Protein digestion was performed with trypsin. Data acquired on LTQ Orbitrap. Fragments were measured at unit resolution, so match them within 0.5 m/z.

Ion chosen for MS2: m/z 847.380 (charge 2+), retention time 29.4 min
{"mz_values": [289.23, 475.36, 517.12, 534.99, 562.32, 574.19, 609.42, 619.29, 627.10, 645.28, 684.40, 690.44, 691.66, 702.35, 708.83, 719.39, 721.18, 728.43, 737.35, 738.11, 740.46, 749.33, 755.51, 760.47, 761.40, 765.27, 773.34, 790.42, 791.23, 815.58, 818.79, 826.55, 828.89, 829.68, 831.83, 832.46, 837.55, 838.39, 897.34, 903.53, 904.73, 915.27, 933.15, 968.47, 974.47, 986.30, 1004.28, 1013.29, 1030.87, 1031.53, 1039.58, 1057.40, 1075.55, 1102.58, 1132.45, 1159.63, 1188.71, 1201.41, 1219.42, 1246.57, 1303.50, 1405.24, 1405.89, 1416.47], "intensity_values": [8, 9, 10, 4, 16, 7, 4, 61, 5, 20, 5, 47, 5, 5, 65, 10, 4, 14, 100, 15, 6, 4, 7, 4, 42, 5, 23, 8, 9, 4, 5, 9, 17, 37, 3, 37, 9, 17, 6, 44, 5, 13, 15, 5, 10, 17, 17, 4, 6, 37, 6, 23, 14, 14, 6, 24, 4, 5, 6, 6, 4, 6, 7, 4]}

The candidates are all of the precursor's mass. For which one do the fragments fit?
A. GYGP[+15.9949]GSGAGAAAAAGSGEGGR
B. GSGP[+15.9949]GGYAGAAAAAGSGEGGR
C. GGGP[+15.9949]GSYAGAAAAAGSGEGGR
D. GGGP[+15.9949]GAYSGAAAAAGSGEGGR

GYGP[+15.9949]GSGAGAAAAAGSGEGGR, candidate A.

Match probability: 0.90
Fragment annotation: 289.23 is y3, 475.36 is y5, 562.32 is y6, 619.29 is y7, 690.44 is y8, 761.40 is y9, 832.46 is y10, 903.53 is y11, 974.47 is y12, 1031.53 is y13, 1102.58 is y14, 1159.63 is y15, 1246.57 is y16, 1303.50 is y17, 708.83 is y18^2+, 737.35 is y19^2+, 791.23 is b10, 1075.55 is b14, 1132.45 is b15, 728.43 is y19-18^2+, 517.12 is b6-18, 574.19 is b7-18, 645.28 is b8-18, 702.35 is b9-18, 773.34 is b10-18, 838.39 is precursor-18^2+, 904.73 is y11 isotope